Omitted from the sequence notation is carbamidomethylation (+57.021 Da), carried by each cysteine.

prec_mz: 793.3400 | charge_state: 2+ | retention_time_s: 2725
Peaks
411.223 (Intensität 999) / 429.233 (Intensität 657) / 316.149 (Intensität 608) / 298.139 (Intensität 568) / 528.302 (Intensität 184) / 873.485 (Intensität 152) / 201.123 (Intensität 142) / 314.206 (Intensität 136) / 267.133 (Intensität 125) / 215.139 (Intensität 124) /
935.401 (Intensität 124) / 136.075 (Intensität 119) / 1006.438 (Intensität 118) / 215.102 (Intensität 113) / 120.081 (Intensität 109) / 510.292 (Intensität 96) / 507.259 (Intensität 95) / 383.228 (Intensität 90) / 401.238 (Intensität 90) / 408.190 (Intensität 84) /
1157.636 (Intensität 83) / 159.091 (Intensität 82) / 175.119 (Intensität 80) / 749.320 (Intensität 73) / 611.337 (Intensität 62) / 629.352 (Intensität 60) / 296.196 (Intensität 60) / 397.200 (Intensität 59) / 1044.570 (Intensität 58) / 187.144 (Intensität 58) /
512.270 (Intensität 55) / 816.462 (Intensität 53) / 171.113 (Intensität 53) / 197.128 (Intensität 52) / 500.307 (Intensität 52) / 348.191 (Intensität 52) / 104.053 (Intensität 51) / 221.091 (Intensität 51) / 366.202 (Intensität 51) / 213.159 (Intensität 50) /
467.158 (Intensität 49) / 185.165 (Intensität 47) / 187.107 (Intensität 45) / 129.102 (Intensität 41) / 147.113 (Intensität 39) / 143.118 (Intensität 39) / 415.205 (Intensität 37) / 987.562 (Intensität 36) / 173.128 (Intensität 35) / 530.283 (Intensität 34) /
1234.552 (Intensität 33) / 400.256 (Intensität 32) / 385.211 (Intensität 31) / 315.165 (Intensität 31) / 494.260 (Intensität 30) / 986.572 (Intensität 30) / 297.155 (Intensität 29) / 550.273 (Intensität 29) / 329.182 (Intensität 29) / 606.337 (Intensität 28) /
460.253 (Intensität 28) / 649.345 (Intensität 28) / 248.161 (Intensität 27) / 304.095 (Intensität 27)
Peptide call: YGMDLAWCEAVDR [90%]
PTMs: only the fixed ones
Molecular formula: C68H100N18O22S2
Monoisotopic mass: 1584.6701 Da
Precursor mass error: -2.9 ppm
Bond coverage: 8 of 12
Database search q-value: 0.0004
From protein: COP9 signalosome complex subunit 1 (CSN1, P45432)
Fragment annotation: 175.119 y1, 460.253 y4, 749.320 y6, 935.401 y7, 1006.438 y8, 1234.552 y10, 221.091 b2, 467.158 b4, 104.053 Imm-M, 136.075 Imm-Y, 159.091 Imm-W

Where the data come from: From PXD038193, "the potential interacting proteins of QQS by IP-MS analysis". Species sampled: Arabidopsis thaliana. Experimental condition: material: anthers; time: flower stage 12-15; genotype: wild type; extract: anti-FLAG immunoprecipitation. Peptides were generated by digestion with trypsin. Peptides were fragmented with HCD and the spectra were recorded on LTQ.